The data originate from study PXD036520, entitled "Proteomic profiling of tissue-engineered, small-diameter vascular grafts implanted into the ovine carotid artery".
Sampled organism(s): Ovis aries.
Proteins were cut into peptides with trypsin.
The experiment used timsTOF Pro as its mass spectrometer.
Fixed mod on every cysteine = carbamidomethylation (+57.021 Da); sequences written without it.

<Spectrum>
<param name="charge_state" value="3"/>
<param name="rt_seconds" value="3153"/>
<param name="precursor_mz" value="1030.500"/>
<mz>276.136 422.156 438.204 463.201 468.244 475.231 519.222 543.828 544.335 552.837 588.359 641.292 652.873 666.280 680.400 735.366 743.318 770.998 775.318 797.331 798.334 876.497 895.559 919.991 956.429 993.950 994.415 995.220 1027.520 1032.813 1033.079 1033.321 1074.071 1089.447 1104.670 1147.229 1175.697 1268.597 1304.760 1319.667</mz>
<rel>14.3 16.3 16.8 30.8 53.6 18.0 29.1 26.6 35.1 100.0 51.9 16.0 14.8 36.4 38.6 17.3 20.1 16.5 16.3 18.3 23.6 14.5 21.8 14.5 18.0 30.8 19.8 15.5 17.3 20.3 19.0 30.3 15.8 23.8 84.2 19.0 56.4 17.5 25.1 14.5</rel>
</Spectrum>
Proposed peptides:
- GFADQFMYEYSINYGQAPLTLLVGYTK [90%]
Molecular formula: C145H209N31O42S; Matched intensity: 52%; Bonds covered: 9 of 26; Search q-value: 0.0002; Precursor neutral mass: 3088.478 Da
Fragment matches:
276.136 → b3
468.244 → y4
519.222 → b5
543.828 → y10-H2O^2
544.335 → y10-H2O^2 13C
552.837 → y10^2
588.359 → y11^2
666.280 → b6
680.400 → y6
797.331 → b7
1089.447 → b9
1104.670 → y10
1175.697 → y11